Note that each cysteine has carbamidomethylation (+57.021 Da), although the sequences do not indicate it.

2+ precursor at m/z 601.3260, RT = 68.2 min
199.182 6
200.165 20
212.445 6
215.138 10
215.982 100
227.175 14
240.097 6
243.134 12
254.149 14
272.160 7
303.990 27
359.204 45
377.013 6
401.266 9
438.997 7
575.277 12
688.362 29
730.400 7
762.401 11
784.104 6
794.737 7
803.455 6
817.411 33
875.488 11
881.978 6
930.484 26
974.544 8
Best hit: ASILELTDPSR
ID confidence: 99%
Mods: none
Error: +2.0 ppm
Explained intensity: 37%
Taxon: Danio rerio
Neutral mass: 1200.637 Da
Order not fixed by the main ion series: A1-I3, T7-D8, P9-R11
Fragment annotation:
mz,ion
359.204,y3
575.277,y5
688.362,y6
817.411,y7
930.484,y8
272.160,b3
254.149,b3-18

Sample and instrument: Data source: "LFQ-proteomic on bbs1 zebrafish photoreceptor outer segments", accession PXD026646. The specimen is from Danio rerio. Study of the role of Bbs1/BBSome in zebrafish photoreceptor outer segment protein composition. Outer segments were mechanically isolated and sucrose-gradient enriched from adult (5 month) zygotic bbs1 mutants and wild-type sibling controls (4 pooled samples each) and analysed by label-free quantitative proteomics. Outer segments isolated from dissected retinae, sucrose gradient enrichment, iST kit digestion (trypsin), iRT spike-in; nanoLC C18 (M-Class) on Q Exactive HF-X, DDA top20 HCD, label-free quantification. The sample: material: photoreceptor outer segments (retina); genotype: bbs1 knockout; time: adult, 5 months; extract: sucrose gradient enriched outer segments. enzyme=trypsin. Fragmentation technique: HCD.